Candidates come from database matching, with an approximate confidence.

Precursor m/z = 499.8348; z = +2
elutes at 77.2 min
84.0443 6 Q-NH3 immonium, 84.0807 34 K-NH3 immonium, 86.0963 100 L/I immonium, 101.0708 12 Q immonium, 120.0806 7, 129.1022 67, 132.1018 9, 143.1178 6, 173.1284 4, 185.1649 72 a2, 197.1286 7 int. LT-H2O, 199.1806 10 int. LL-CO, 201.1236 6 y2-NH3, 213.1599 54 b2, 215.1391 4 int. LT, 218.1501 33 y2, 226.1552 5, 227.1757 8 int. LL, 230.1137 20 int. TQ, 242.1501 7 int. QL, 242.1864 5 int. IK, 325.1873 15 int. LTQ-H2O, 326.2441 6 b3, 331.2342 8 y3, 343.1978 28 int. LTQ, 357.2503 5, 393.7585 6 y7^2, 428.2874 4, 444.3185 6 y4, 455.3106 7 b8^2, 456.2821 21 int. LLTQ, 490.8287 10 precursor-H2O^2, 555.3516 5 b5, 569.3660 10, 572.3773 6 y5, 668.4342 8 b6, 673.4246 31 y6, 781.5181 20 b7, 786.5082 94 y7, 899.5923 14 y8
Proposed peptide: VLLTQLIKA, probability 0.99
Formula: C47H87N11O12; Calculated mass: 997.6536 Da; Mass error: +1.5 ppm; Share of listed intensity explained: 85%; Bond coverage: 8 of 8; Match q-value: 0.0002; Measured neutral mass: 997.655 Da; Order not shown by the fragments: none

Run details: Sample from Homo sapiens. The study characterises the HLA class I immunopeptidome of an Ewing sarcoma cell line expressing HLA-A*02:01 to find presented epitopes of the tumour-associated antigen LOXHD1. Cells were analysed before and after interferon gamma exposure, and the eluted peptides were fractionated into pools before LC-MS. Conditions of this sample: run type: fraction series; strain: SK-N-MC expressing HLA-A*02:01; material: cells; health: Ewing sarcoma; treatment: interferon gamma; dose: 100 IU/mL; time: 24 h; extract: HLA class I peptides (bb7.2 immunoprecipitation); fraction: 9. Was there a digestion step? No, the peptides were measured without protease treatment. The instrument was Orbitrap Fusion, and the fragmentation method was HCD.